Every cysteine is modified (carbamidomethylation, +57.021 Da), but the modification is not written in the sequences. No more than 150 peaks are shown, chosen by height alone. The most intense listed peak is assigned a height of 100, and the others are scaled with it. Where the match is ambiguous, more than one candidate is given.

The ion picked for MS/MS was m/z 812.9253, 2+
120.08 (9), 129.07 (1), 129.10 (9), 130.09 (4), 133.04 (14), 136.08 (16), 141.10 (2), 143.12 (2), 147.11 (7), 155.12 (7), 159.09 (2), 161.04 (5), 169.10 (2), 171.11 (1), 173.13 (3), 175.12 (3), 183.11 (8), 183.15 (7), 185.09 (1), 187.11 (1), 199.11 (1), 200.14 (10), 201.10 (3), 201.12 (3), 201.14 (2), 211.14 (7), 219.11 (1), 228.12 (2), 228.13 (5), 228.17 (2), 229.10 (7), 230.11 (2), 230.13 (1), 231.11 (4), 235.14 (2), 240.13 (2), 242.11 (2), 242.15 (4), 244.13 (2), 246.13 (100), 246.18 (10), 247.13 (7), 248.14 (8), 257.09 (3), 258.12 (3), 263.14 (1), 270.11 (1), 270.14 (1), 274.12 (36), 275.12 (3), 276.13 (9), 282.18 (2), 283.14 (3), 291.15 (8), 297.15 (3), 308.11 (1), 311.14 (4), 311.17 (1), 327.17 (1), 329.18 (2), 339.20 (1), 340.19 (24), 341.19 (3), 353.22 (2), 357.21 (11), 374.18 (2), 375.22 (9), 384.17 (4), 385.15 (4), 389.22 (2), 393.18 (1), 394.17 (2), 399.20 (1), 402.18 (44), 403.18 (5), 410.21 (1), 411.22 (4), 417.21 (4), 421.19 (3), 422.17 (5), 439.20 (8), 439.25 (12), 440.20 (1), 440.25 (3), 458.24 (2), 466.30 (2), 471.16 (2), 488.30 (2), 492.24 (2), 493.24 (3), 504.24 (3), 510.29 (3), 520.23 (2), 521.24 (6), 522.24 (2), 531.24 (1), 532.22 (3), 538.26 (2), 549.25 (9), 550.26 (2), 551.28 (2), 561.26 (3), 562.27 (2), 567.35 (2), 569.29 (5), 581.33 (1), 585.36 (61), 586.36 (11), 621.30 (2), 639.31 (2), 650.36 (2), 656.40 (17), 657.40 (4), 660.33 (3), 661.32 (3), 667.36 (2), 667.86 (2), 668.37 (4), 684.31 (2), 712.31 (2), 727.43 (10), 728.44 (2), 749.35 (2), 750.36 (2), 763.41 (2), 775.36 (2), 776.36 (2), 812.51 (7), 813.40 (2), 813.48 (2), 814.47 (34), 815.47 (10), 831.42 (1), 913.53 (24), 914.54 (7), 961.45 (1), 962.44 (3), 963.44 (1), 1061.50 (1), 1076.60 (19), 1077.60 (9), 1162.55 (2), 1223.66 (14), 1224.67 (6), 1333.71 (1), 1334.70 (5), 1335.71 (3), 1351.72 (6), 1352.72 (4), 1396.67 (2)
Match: CIQFYVSAAPIEVK [very high]
Theoretical neutral mass: 1623.8331 Da
Mass error: +1.8 ppm
Share of listed intensity explained: 72%
Cleavages seen: 11 of 13
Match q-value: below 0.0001
Source protein: Long-chain acyl-CoA synthetase 4 (U5TS58)
Taxon: Phaeodactylum tricornutum
Measured neutral mass: 1623.836 Da
Order not shown by the fragments: C1-I2, V6-S7
Assignments: imm(F) = 120.08, y1-H2O = 129.10, y1-NH3 = 130.09, a1 = 133.04, imm(Y) = 136.08, internal AP-CO = 141.10, y1 = 147.11, internal AP = 169.10, internal PI-CO = 183.15, internal VS = 187.11, internal PI = 211.14, y2-H2O = 228.17, internal YV-CO = 235.14, internal AAP = 240.13, internal IQ = 242.15, a2 = 246.13, y2 = 246.18, a2 iso1 = 247.13, internal QF-CO = 248.14, internal YV = 263.14, b2 = 274.12, b2 iso1 = 275.12, internal QF = 276.13, internal API = 282.18, internal FY-CO = 283.14, internal FY = 311.14, internal SAAP = 327.17, internal VSAA = 329.18, internal PIE = 340.19, internal PIE iso1 = 341.19, internal AAPI = 353.22, y3-H2O = 357.21, a3 = 374.18, y3 = 375.22, b3-H2O = 384.17, b3-NH3 = 385.15, internal IQF = 389.22, b3 = 402.18, b3 iso1 = 403.18, internal FYV = 410.21, internal QFY = 439.20, internal PIEV = 439.25, internal QFY iso1 = 440.20, internal PIEV iso1 = 440.25, y4 = 488.30, b4-H2O = 531.24, b4-NH3 = 532.22, internal QFYV = 538.26, b4 = 549.25, b4 iso1 = 550.26, y5-H2O = 567.35, y5 = 585.36, y5 iso1 = 586.36, y6 = 656.40, y6 iso1 = 657.40, y12-H2O(2+) = 667.36, y12-H2O(2+) iso1 = 667.86, y12-H2O(2+) iso2 = 668.37, b5 = 712.31, y7 = 727.43, y7 iso1 = 728.44, y9 = 913.53, y9 iso1 = 914.54, y10 = 1076.60, y10 iso1 = 1077.60, y11 = 1223.66, y11 iso1 = 1224.67, y12-H2O = 1333.71, y12-NH3 = 1334.70, y12-NH3 iso1 = 1335.71, y12 = 1351.72, y12 iso1 = 1352.72

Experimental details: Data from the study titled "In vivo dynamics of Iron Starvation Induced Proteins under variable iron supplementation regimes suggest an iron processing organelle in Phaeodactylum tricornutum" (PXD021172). The sample was prepared from Phaeodactylum tricornutum. Sample details: material: cells. Protease: trypsin. Analysis was carried out on Q Exactive Plus.